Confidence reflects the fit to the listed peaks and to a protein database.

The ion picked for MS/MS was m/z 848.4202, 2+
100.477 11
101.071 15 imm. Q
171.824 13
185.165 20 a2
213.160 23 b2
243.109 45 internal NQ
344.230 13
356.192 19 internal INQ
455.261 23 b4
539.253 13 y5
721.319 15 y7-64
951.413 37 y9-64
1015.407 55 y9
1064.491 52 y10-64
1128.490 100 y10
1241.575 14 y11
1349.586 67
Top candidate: VINQILTEMDGM(ox)STK
Confidence: likely, 80%
Also possible: VINQILTEM(ox)DGMSTK, unlikely, 5%
The fragments leave the site open.
Protein's organism: Mus musculus

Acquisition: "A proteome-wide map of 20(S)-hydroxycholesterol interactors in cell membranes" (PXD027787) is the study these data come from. In terms of species, the sample is from Mus musculus. Sample details: strain: NIH3T3; material: cell lysate; extract: biotinylated 20(S)-hydroxycholesterol probe pulldown. Digestion: trypsin. The spectra were recorded with HCD fragmentation.